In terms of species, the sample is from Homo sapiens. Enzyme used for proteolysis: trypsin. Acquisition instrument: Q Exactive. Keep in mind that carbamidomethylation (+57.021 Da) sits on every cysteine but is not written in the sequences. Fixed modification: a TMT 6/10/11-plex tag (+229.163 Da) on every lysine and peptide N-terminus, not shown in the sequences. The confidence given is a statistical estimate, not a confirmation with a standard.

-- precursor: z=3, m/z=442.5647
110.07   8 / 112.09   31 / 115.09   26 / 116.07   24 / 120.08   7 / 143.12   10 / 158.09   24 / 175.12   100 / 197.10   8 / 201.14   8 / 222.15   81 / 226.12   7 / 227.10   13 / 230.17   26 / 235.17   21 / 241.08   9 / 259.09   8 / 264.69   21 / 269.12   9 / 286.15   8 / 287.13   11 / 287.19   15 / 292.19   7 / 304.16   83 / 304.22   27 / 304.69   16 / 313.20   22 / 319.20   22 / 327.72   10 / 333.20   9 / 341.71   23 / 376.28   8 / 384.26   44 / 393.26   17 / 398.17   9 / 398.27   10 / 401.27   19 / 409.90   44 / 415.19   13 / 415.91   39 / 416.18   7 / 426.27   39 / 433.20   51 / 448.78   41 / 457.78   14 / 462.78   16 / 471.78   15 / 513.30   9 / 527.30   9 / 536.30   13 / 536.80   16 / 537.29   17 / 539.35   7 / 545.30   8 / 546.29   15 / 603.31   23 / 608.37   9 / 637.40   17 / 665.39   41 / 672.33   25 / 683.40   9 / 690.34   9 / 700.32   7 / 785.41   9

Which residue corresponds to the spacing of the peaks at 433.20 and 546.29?
The gap amounts to 113.09; the matching residue is leucine or isoleucine (L/I) at residue mass 113.08.

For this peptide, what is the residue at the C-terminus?
Arginine (R)

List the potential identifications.
#1 GRLS(+79.97)GIEER (99%)

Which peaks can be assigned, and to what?
imm(R-NH3) at 112.09; y_1-NH3 at 158.09; y_1 at 175.12; b_2²⁺ at 222.15; whole tag at 230.17; int. EE-H2O at 241.08; int. EE at 259.09; y_2-H2O at 286.15; y_2-NH3 at 287.13; b_1 at 287.19; y_2 at 304.16; b_4-H3PO4²⁺ at 313.20; b_5-H3PO4²⁺ at 341.71; p-H3PO4³⁺ at 409.90; y_3-H2O at 415.19; y_3-NH3 at 416.18; b_2-NH3 at 426.27; y_3 at 433.20; b_7-H3PO4²⁺ at 462.78; b_8-H3PO4²⁺ at 527.30; b_3-NH3 at 539.35; y_4 at 546.29; y_5 at 603.31; y_6-H3PO4 at 672.33; y_7-H3PO4 at 785.41

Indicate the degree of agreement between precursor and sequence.
From the calculated m/z, 442.5640, an error of +1.5 ppm follows.

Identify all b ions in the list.
b1 and b2.

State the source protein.
Spectrin beta chain, non-erythrocytic 1 (SPTBN1, Q01082), residues 822 to 830.

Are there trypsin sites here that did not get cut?
Yes; the enzyme missed 1, after R2.